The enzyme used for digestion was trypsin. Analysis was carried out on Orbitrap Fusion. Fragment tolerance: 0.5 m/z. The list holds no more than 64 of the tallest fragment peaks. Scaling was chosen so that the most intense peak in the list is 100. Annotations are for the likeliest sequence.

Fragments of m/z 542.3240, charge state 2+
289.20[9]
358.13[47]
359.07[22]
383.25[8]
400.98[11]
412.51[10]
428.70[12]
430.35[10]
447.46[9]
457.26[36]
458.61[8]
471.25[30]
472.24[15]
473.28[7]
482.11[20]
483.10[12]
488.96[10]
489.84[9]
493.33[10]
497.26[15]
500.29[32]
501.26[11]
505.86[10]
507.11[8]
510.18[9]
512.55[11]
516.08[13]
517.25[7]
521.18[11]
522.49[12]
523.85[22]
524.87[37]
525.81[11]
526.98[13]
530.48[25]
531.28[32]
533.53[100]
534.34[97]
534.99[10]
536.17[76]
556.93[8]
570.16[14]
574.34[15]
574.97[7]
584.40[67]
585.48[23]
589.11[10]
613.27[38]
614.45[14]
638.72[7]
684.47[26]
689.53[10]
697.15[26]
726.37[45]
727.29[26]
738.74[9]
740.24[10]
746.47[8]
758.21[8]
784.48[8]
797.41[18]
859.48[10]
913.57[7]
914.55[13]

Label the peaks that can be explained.
y(4) = 358.13; y(5) = 471.25; y(6) = 584.40; y(8) = 784.48; y(9) = 913.57; y(9)^2+ = 457.26; b(5) = 500.29; b(6) = 613.27; b(7) = 726.37; b(5)-H2O = 482.11; precursor-H2O^2+ = 533.53; b(5) isotope = 501.26; y(6) isotope = 585.48; b(6) isotope = 614.45; b(7) isotope = 727.29

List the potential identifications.
AVESLLLPGGK
Confidence: secure, 99%
Could also be: none close